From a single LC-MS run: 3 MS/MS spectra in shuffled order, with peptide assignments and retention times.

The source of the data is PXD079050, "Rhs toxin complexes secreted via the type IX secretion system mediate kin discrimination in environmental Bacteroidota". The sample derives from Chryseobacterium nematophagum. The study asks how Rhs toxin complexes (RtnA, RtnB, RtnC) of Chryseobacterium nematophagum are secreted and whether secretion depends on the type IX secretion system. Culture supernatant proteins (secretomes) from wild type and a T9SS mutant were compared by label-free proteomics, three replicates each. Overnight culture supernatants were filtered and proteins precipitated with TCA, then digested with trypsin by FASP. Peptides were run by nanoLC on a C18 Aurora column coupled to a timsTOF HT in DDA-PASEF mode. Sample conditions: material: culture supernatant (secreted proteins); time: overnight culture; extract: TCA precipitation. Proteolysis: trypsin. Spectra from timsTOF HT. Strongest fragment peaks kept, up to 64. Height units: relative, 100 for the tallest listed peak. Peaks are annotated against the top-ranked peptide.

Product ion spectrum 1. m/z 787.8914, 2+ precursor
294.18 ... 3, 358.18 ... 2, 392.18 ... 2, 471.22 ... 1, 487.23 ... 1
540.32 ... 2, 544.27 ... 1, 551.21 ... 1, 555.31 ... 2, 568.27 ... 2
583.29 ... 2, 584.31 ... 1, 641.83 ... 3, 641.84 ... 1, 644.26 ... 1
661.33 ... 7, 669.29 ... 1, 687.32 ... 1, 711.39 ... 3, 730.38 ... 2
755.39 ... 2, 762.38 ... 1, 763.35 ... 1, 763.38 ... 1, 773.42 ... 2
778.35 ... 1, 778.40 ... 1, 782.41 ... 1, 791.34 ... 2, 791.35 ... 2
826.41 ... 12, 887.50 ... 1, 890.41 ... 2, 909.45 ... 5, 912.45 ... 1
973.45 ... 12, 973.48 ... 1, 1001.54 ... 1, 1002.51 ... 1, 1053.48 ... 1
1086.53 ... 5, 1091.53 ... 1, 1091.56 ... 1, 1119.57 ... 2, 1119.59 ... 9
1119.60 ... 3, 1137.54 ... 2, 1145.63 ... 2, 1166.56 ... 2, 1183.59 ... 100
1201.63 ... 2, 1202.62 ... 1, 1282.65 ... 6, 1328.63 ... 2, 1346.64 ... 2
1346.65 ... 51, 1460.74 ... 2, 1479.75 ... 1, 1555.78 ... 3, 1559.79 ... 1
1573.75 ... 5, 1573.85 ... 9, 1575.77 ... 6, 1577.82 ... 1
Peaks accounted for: [(294.18, "y_2 +FK"), (540.32, "y_4 +FV"), (711.39, "y_6 +GN"), (826.41, "y_7 +N(deam)"), (973.45, "y_8 +M(ox)"), (487.23, "y_8++"), (1086.53, "y_9 +I"), (1183.59, "y_10 +P"), (1346.65, "y_11 +Y"), (392.18, "b_3 +EVY"), (909.45, "y_8-CH4SO"), (1119.59, "y_10-CH4SO"), (1166.56, "y_10-NH3"), (1282.65, "y_11-CH4SO"), (471.22, "b_4-H2O"), (584.31, "b_5-H2O"), (358.18, "int(PIM(ox))")]
Best candidate: EVYPIM(ox)N(deam)GNFVFK (98%)
RT (min): 46.5

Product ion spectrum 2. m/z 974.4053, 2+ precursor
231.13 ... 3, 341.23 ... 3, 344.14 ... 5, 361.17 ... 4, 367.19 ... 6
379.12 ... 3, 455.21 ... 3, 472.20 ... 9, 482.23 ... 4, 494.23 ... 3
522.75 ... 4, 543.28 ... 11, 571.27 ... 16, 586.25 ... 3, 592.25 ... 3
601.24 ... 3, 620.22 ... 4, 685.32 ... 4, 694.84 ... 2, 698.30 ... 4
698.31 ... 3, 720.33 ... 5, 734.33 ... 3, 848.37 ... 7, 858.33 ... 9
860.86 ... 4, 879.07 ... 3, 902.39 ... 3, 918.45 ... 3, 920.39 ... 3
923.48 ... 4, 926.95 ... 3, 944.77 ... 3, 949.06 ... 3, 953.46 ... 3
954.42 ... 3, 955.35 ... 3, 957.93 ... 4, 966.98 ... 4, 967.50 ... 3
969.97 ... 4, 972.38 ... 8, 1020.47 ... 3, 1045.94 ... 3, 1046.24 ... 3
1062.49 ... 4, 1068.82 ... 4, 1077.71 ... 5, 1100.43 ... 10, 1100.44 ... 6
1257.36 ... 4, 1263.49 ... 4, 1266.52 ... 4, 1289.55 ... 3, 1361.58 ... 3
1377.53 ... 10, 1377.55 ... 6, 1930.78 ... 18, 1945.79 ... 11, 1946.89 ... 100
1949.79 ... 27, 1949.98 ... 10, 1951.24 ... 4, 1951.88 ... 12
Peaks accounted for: [(367.19, "y_3 +GYK"), (482.23, "y_4 +N(deam)"), (698.30, "y_6 +TD"), (858.33, "y_7 +C(cam)"), (972.38, "y_8 +N"), (1100.43, "y_9 +Q"), (1263.49, "y_10 +Y"), (1377.53, "y_11 +N"), (344.14, "b_3 +VED"), (472.20, "b_4 +Q"), (571.27, "b_5 +V"), (685.32, "b_6 +N"), (848.37, "b_7 +Y"), (955.35, "y_8-NH3")]
Best candidate: VEDQVNYQNC(cam)TDN(deam)GYK (98%)
RT (min): 24.8

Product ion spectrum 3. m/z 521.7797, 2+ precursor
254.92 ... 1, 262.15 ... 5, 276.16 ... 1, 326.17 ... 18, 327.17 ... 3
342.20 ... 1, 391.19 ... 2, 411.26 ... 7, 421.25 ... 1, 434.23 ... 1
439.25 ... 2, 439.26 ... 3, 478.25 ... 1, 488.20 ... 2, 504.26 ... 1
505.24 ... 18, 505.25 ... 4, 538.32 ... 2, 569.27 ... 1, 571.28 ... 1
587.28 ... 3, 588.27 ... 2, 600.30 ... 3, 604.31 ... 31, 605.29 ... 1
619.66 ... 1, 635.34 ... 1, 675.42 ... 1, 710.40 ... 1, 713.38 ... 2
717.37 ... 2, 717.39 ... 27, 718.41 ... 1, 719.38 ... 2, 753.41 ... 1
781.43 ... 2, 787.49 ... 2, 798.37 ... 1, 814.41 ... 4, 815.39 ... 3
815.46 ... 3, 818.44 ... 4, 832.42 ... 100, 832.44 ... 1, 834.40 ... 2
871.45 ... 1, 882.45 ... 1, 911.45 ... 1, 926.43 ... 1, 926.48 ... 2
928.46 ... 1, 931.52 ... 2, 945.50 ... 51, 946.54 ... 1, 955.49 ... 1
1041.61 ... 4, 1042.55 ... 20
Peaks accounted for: [(262.15, "y_2 +SR"), (391.19, "y_3 +E"), (505.24, "y_4 +N"), (604.31, "y_5 +V"), (717.39, "y_6 +I"), (832.42, "y_7 +D"), (945.50, "y_8 +L"), (326.17, "b_3 +PLD"), (439.25, "b_4 +I"), (538.32, "b_5 +V"), (488.20, "y_4-NH3"), (587.28, "y_5-NH3"), (814.41, "y_7-H2O"), (815.39, "y_7-NH3"), (421.25, "b_4-H2O"), (635.34, "b_6-NH3"), (411.26, "a_4"), (1042.55, "precursor"), (342.20, "int(LDI)")]
Best candidate: PLDIVNESR (99%)
RT (min): 44.1